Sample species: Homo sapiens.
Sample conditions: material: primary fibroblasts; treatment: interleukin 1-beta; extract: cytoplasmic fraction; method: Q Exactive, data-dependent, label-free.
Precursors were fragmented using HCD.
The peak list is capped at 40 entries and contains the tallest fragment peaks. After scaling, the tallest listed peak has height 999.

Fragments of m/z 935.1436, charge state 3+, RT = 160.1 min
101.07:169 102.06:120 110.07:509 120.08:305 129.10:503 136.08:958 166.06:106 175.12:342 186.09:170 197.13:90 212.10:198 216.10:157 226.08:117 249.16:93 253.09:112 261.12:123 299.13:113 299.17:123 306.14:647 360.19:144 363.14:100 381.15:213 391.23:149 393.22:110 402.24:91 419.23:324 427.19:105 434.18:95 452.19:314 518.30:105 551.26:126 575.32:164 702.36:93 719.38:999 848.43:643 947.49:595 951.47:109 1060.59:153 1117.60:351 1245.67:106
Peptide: AAYLVGVSDPNSQAGQQGLVEPTQFAR
Assignment confidence: 90%
Mods: none
Chemical formula: C122H191N35O41
Calculated mass: 2802.3937 Da
Precursor mass error: +5.5 ppm
Share of listed intensity explained: 73%
From protein: Talin-1 (TLN1, Q9Y490)
Neutral mass: 2802.409 Da
Residues whose order the peaks leave open: A1-Y3, V7-Q16, P22-Q24, F25-A26
Peak identities: 101.07 (immonium Q); 102.06 (immonium E); 120.08 (immonium F); 136.08 (immonium Y); 175.12 (y1); 186.09 (internal-GQ); 212.10 (internal-PN); 216.10 (internal-SQ); 299.13 (internal-PNS); 299.17 (internal-QGL); 306.14 (b3); 360.19 (y6^2); 391.23 (a4); 393.22 (y3); 419.23 (b4); 427.19 (internal-PNSQ); 518.30 (b5); 575.32 (b6); 702.36 (y6-NH3); 719.38 (y6); 848.43 (y7); 947.49 (y8); 1060.59 (y9); 1117.60 (y10); 1245.67 (y11)